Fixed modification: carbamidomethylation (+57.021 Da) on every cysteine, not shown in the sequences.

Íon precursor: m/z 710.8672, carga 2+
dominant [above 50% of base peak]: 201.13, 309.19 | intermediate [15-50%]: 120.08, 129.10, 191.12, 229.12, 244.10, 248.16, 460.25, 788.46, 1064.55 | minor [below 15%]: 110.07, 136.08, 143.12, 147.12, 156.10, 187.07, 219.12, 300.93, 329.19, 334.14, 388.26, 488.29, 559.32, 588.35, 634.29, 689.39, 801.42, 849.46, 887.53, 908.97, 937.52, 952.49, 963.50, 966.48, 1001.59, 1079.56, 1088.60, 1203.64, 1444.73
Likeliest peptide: DAGITNDFVGGQVK (firm)
Modifications: none
Molecular formula: C61H97N17O22
Error: +14.4 ppm
Protein match: Triosephosphate isomerase (tpiA, A0A1D2K0X9)
Location: 135-148
Precursor neutral mass: 1419.720 Da
Assignments: Imm-F = 120.08, b3 = 244.10, y10 = 1064.55, y1-H2O = 129.10, y1 = 147.12, y5 = 488.29, y8 = 849.46, y9 = 963.50, b2 = 187.07
Probably co-isolated: AFDSNVVTAELQK [z=2] - b2 = 219.12, b3 = 334.14, y3 = 388.26, y5 = 588.35, b6 = 634.29, y6 = 689.39, y7 = 788.46, y8 = 887.53, y11 = 1203.64

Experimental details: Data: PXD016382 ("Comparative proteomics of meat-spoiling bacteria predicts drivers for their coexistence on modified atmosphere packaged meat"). Digest: trypsin. Instrument and fragmentation method: Q Exactive HF-X, HCD.